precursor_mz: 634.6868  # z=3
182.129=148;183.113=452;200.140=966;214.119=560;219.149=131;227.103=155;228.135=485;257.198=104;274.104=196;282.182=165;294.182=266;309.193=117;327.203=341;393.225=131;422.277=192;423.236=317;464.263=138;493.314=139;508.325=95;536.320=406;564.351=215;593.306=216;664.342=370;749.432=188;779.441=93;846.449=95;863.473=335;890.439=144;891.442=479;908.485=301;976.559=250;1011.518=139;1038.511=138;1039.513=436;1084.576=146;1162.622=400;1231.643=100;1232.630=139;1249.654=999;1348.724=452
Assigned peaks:
y12+ 1249.654
a2+ 200.140
internal-VN 214.119
b2+ 228.135
y13+ 1348.724
b5-H2O+ 536.320
y11+ 1162.622
b3+ 327.203
y8+ 863.473
b4-H2O+ 423.236
b9-H2O+ 908.485
y2+ 294.182
y9+ 976.559
y5+ 564.351
internal-SGE 274.104
y3+ 422.277
y7+ 749.432
y4+ 493.314
y12-NH3+ 1232.630
b3-H2O+ 309.193
internal-KK 257.198
y12-H2O+ 1231.643
y8-NH3+ 846.449
b8-H2O+ 779.441
Sequences that fit:
#1 QVVNIVSGELNNAAAKKF, high
Chemical formula: C84H140N24O26 | Calculated monoisotopic mass: 1901.0371 Da | From protein: Probable serine--tRNA ligase, cytoplasmic (sars-1, Q18678) | Measured neutral mass: 1901.039 Da | Residues the ladder does not order: Q1-V2, N4-I5, G8-E9, N12-A13, K17-F18

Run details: The sample was obtained from Caenorhabditis elegans. Protease for the digest: chymotrypsin.